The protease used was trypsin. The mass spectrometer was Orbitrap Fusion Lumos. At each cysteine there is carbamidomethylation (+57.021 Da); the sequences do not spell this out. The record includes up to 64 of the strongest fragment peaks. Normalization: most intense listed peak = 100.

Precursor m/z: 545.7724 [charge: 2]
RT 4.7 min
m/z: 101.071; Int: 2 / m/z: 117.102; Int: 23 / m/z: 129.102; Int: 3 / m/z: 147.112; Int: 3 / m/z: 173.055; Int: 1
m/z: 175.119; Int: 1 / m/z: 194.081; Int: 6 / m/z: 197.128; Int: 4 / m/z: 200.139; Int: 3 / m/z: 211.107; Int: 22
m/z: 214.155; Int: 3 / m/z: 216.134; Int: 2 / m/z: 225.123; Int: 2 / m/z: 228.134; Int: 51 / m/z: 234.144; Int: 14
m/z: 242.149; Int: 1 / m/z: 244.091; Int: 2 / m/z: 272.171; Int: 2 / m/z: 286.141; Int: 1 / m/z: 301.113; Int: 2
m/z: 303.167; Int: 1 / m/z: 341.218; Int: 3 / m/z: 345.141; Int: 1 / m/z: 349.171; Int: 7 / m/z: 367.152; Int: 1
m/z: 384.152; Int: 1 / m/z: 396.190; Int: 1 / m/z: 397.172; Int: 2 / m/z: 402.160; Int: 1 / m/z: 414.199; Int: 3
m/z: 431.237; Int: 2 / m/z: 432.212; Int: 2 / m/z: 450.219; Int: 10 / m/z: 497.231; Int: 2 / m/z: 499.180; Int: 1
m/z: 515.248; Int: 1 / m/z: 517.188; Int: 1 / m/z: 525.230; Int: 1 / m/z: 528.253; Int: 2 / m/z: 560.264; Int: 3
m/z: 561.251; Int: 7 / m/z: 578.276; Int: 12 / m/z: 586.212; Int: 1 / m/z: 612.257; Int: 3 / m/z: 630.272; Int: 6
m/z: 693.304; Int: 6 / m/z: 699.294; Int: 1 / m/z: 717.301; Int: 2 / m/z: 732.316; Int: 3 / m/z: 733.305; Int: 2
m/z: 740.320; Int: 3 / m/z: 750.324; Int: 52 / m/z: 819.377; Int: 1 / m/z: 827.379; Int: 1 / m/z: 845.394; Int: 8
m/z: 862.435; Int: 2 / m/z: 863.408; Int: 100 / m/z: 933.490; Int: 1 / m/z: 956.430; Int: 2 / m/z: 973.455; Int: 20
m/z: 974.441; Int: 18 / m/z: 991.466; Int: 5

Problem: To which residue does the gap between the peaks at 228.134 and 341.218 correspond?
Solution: Gap of 113.084 observed, consistent with residue mass 113.084 for leucine or isoleucine (L/I).

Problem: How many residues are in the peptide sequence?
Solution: Residue count: 10.

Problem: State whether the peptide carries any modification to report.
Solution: No.

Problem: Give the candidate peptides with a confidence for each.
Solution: VQLGDQTDSK
Estimated confidence: 99%

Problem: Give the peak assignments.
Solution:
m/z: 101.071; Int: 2 imm. Q / m/z: 117.102; Int: 23 none / m/z: 129.102; Int: 3 y1-H2O / m/z: 147.112; Int: 3 y1 / m/z: 173.055; Int: 1 GD internal
m/z: 175.119; Int: 1 none / m/z: 194.081; Int: 6 none / m/z: 197.128; Int: 4 none / m/z: 200.139; Int: 3 a2 / m/z: 211.107; Int: 22 b2-NH3
m/z: 214.155; Int: 3 QL-CO internal / m/z: 216.134; Int: 2 y2-H2O / m/z: 225.123; Int: 2 none / m/z: 228.134; Int: 51 b2 / m/z: 234.144; Int: 14 y2
m/z: 242.149; Int: 1 QL internal / m/z: 244.091; Int: 2 DQ internal / m/z: 272.171; Int: 2 none / m/z: 286.141; Int: 1 LGD internal / m/z: 301.113; Int: 2 GDQ internal
m/z: 303.167; Int: 1 none / m/z: 341.218; Int: 3 b3 / m/z: 345.141; Int: 1 DQT internal / m/z: 349.171; Int: 7 y3 / m/z: 367.152; Int: 1 y7-NH3++
m/z: 384.152; Int: 1 none / m/z: 396.190; Int: 1 none / m/z: 397.172; Int: 2 none / m/z: 402.160; Int: 1 GDQT internal / m/z: 414.199; Int: 3 QLGD internal
m/z: 431.237; Int: 2 none / m/z: 432.212; Int: 2 y8++ / m/z: 450.219; Int: 10 y4 / m/z: 497.231; Int: 2 none / m/z: 499.180; Int: 1 none
m/z: 515.248; Int: 1 none / m/z: 517.188; Int: 1 none / m/z: 525.230; Int: 1 none / m/z: 528.253; Int: 2 none / m/z: 560.264; Int: 3 y5-H2O
m/z: 561.251; Int: 7 y5-NH3 / m/z: 578.276; Int: 12 y5 / m/z: 586.212; Int: 1 none / m/z: 612.257; Int: 3 none / m/z: 630.272; Int: 6 none
m/z: 693.304; Int: 6 y6 / m/z: 699.294; Int: 1 none / m/z: 717.301; Int: 2 none / m/z: 732.316; Int: 3 y7-H2O / m/z: 733.305; Int: 2 none
m/z: 740.320; Int: 3 none / m/z: 750.324; Int: 52 y7 / m/z: 819.377; Int: 1 none / m/z: 827.379; Int: 1 none / m/z: 845.394; Int: 8 y8-H2O
m/z: 862.435; Int: 2 none / m/z: 863.408; Int: 100 y8 / m/z: 933.490; Int: 1 none / m/z: 956.430; Int: 2 none / m/z: 973.455; Int: 20 y9-H2O
m/z: 974.441; Int: 18 y9-NH3 / m/z: 991.466; Int: 5 y9

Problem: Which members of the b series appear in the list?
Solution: b2 and b3.

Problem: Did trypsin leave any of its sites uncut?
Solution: No site was missed.

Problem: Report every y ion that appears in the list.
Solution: y1, y2, y3, y4, y5, y6, y7, y8 and y9.